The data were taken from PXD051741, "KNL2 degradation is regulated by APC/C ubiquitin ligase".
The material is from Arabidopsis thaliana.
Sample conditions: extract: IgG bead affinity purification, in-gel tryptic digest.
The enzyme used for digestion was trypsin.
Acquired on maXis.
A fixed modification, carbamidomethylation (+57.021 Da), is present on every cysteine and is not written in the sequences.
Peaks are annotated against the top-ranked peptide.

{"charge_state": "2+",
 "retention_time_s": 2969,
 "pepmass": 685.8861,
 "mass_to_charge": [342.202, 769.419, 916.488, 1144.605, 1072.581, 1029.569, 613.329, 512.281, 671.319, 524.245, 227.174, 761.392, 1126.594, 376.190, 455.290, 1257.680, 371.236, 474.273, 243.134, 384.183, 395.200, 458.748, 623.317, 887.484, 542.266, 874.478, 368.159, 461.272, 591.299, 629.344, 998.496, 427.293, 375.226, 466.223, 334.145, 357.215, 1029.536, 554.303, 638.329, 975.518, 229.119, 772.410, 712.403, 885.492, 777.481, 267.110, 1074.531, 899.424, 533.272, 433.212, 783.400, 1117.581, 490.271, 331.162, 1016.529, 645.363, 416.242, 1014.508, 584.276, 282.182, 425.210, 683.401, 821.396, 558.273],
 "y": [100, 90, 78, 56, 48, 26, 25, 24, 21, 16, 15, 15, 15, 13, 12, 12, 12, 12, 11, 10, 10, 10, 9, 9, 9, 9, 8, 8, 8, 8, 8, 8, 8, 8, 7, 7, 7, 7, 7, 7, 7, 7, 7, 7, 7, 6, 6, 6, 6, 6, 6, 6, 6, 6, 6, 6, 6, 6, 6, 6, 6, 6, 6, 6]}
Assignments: b2 at 227.17 | internal-LD at 229.12 | internal-HE at 267.11 | b3 at 342.20 | y3-H2O at 357.22 | internal-THE at 368.16 | y3 at 375.23 | a4 at 427.29 | b4 at 455.29 | y8++ at 458.75 | y4 at 512.28 | y5 at 613.33 | y11++ at 629.34 | y6 at 712.40 | y7 at 769.42 | y8 at 916.49 | y9 at 1029.57 | y10-H2O at 1126.59 | y10 at 1144.61 | y11 at 1257.68
Putative peptide: ILDLFGVTHEVK, 99%
Precursor mass error: -2.1 ppm
Matched intensity: 57%
Bond coverage: 9 of 11
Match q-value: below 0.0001
Order taken from the database: E10-K12